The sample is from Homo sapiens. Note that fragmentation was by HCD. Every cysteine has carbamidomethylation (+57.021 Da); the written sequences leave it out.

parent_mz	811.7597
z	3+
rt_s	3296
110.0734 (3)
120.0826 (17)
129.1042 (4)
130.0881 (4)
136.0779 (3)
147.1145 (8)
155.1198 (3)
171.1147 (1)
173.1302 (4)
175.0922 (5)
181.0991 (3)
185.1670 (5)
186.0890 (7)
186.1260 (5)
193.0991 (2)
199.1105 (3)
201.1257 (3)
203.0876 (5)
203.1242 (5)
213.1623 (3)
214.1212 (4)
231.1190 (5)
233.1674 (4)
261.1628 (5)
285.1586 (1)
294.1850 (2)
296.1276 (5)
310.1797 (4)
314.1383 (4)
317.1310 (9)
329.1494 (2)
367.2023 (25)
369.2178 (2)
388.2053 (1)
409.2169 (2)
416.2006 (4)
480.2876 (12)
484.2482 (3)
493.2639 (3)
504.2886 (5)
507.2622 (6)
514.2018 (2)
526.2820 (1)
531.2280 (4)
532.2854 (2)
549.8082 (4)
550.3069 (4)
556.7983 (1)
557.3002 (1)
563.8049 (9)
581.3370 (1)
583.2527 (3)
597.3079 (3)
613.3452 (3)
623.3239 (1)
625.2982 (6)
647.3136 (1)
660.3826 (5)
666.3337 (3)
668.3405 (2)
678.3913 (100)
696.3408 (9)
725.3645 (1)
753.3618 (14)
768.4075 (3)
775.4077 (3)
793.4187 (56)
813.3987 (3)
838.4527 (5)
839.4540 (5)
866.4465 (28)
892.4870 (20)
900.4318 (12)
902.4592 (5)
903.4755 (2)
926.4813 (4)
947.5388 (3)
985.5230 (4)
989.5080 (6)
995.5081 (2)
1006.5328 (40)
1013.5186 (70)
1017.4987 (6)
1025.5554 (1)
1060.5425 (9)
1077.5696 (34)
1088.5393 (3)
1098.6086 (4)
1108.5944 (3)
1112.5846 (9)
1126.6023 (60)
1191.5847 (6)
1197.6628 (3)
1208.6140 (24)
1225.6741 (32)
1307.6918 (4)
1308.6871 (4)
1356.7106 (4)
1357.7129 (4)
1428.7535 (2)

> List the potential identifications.
ISSAEHAGLFLVMANVDPTIGYK [0.99]

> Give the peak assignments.
| m/z | ion |
|---|---|
| 110.0734 | immonium H |
| 120.0826 | immonium F |
| 129.1042 | y1-H2O |
| 130.0881 | y1-NH3 |
| 136.0779 | immonium Y |
| 147.1145 | y1 |
| 171.1147 | int GL |
| 173.1302 | a2 |
| 175.0922 | int MA-CO |
| 181.0991 | int PT-H2O |
| 185.1670 | int LV-CO |
| 186.0890 | int AN |
| 186.1260 | int NV-CO |
| 199.1105 | int PT |
| 201.1257 | b2 |
| 203.0876 | int MA |
| 203.1242 | int VM-CO |
| 213.1623 | int LV |
| 214.1212 | int NV |
| 231.1190 | int VM |
| 233.1674 | int LF-CO |
| 261.1628 | int LF |
| 285.1586 | int ANV |
| 296.1276 | int DPT-H2O |
| 310.1797 | y2 |
| 314.1383 | int DPT |
| 317.1310 | int MAN |
| 329.1494 | int NVD |
| 367.2023 | y3 |
| 369.2178 | int PTIG |
| 388.2053 | y7-H2O 2+ |
| 416.2006 | int VMAN |
| 480.2876 | y4 |
| 507.2622 | b10 2+ |
| 532.2854 | int PTIGY |
| 563.8049 | b11 2+ |
| 581.3370 | y5 |
| 597.3079 | a6 |
| 613.3452 | b12 2+ |
| 625.2982 | b6 |
| 660.3826 | y6-H2O |
| 668.3405 | a7 |
| 678.3913 | y6 |
| 696.3408 | b7 |
| 725.3645 | a8 |
| 753.3618 | b8 |
| 775.4077 | y7-H2O |
| 793.4187 | y7 |
| 838.4527 | a9 |
| 839.4540 | a9 M+1 |
| 866.4465 | b9 |
| 892.4870 | y8 |
| 985.5230 | a10 |
| 989.5080 | y9-NH3 |
| 995.5081 | b10-H2O |
| 1006.5328 | y9 |
| 1013.5186 | b10 |
| 1060.5425 | y10-NH3 |
| 1077.5696 | y10 |
| 1098.6086 | a11 |
| 1108.5944 | b11-H2O |
| 1126.6023 | b11 |
| 1191.5847 | y11-NH3 |
| 1208.6140 | y11 |
| 1225.6741 | b12 |
| 1307.6918 | y12 |
| 1308.6871 | y12 M+1 |
| 1356.7106 | b13 |
| 1357.7129 | b13 M+1 |